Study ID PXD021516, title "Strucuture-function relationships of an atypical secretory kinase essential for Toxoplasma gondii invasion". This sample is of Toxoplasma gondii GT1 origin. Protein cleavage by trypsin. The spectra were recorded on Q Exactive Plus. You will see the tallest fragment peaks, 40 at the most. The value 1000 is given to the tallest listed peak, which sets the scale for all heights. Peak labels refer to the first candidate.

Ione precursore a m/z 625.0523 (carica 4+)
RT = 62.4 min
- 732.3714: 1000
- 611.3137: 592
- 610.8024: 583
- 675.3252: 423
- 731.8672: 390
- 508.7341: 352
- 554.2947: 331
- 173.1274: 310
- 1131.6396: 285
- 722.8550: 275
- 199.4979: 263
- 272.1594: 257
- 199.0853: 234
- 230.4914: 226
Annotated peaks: y4+ 554.2947; y5+ 611.3137; b11++ 610.8024; b12++ 675.3252; b13++ 731.8672; b13-H2O++ 722.8550
Matches:
- YGIHGVEDLVHEIYTC[Carbamidomethyl]GPYFK 0.90
Modified residues: carbamidomethylation on C16
Chemical formula: C116H165N27O33S
Monoisotopic mass: 2496.1784 Da
Precursor mass error: +0.7 ppm
Explained intensity: 47%
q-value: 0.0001
Protein match: Ribosomal protein RPL7 (TGGT1_314810, A0A125YUF5)
Protein positions: 190-210
Measured neutral mass: 2496.180 Da